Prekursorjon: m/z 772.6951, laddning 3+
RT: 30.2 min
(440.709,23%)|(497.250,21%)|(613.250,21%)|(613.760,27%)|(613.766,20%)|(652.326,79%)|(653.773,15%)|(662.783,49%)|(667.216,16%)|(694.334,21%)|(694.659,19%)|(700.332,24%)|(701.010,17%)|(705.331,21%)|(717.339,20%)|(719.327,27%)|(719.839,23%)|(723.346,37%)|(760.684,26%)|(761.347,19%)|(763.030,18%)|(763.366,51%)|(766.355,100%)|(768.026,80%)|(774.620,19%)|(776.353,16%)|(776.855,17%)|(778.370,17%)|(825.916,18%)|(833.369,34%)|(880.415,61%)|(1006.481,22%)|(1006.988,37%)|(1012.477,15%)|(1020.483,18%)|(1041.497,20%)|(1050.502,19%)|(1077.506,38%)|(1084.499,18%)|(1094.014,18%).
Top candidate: YNGDDTPKADFVLNNPTYSGK [tentative]
Ion assignments: 440.709 [y8^2] | 497.250 [y9^2] | 652.326 [y6] | 653.773 [b12-17^2] | 825.916 [y15^2] | 880.415 [y8]

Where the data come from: Source species: Flavobacterium sp. F52. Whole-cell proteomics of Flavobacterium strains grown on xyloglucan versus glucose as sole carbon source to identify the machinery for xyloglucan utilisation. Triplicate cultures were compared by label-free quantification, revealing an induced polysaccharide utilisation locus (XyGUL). Recorded for this sample: strain: DSM2064 (UW101); material: whole cells; medium: minimal A medium with xyloglucan. The protease here was trypsin. The instrument in this experiment was Orbitrap Fusion.